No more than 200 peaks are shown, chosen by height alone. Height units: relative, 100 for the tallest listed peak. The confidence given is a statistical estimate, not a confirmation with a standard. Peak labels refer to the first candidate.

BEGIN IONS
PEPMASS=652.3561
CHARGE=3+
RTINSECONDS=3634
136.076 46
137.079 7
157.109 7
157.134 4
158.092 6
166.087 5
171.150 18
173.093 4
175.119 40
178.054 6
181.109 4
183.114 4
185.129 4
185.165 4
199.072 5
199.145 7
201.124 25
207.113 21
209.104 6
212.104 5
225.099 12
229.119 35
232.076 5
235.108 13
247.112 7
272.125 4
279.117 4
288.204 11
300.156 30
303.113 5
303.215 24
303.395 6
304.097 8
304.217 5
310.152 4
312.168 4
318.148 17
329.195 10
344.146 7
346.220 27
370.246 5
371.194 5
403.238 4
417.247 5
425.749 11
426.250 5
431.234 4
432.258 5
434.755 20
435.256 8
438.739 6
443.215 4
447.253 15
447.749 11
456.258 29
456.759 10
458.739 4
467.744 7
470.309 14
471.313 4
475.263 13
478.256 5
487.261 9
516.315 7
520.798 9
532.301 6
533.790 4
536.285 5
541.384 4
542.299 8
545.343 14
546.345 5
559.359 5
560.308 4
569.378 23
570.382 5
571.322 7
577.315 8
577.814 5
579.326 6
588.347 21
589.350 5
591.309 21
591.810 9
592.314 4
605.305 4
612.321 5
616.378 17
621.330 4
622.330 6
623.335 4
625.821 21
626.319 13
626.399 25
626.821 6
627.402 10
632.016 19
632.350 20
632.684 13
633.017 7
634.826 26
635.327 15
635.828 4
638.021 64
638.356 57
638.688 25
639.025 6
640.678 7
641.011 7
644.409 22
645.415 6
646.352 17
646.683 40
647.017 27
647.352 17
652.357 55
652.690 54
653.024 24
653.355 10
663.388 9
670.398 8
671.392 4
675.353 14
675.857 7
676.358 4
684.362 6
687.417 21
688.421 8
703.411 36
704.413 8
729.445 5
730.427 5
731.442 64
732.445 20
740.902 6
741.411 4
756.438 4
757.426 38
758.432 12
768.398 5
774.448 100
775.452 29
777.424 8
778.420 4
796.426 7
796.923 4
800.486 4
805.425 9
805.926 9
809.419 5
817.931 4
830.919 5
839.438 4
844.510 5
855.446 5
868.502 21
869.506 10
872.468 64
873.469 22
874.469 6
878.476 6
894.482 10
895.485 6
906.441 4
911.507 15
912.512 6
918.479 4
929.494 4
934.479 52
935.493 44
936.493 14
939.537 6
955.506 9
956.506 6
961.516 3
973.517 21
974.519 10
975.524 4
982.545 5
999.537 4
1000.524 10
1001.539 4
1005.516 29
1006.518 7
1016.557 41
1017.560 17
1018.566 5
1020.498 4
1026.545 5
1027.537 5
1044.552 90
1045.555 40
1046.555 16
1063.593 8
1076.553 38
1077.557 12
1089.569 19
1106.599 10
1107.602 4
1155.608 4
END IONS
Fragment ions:
y_1+	175.119
y_2+	346.220
y_3+	475.263
y_4+	588.347
y_5+	687.417
y_6+	774.448
y_7+	911.507
y_7++	456.258
y_8+	982.545
y_9++	542.299
b_4+	470.309
b_5+	569.378
b_6+	626.399
b_8+	872.468
b_9+	973.517
b_9++	487.261
b_10+	1044.552
b_11++	591.309
b_12++	634.826
b_13++	684.362
b_14++	740.902
b_15++	805.425
y_1-H2O+	157.109
y_1-NH3+	158.092
y_2-NH3+	329.195
y_4-NH3+	571.322
y_6-H2O+	756.438
y_7-NH3+	894.482
y_7-H2O++	447.253
y_9-NH3++	533.790
b_8-NH3+	855.446
b_9-H2O+	955.506
b_9-H2O++	478.256
b_10-H2O+	1026.545
b_12-H2O++	625.821
b_13-H2O++	675.353
a_5+	541.384
a_10+	1016.557
prec-H2O+++	646.352
prec-NH3+++	646.683
prec+++	652.357
TA internal	173.093
AH-CO internal	181.109
TV-H2O internal	183.114
TV internal	201.124
AH internal	209.104
HS internal	225.099
GMD internal	304.097
TAH internal	310.152
y_7++ M+1	456.759
b_4+ M+1	471.313
b_5+ M+1	570.382
y_4+ M+1	589.350
b_11++ M+1	591.810
b_11++ M+2	592.314
b_12-H2O++ M+1	626.319
b_12-H2O++ M+2	626.821
b_6+ M+1	627.402
b_12++ M+1	635.327
b_12++ M+2	635.828
prec-NH3+++ M+1	647.017
prec-NH3+++ M+2	647.352
prec+++ M+1	652.690
prec+++ M+2	653.024
prec+++ M+3	653.355
b_13-H2O++ M+1	675.857
b_13-H2O++ M+2	676.358
y_5+ M+1	688.421
y_6+ M+1	775.452
b_15++ M+1	805.926
b_8+ M+1	873.469
b_8+ M+2	874.469
y_7-NH3+ M+1	895.485
y_7+ M+1	912.512
b_9-H2O+ M+1	956.506
b_9+ M+1	974.519
b_9+ M+2	975.524
a_10+ M+1	1017.560
a_10+ M+2	1018.566
b_10+ M+1	1045.555
b_10+ M+2	1046.555
Sequences that fit:
1) RTVIVGMDTAHSVLEK[+43.0058]R (0.90)
Mods: carbamylation on K16
Chemical formula: C82H143N27O26S
Error: +2.4 ppm
Matched intensity: 50%
Bonds covered: 12 of 16
Neutral mass: 1954.046 Da

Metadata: The analysed material came from Methanococcus maripaludis. Conditions of this sample: strain: JJ (DSM 2067); genome: CP026606; material: cells; medium: McSe medium. The digesting enzyme was trypsin. Spectra from Q Exactive, fragmentation method HCD.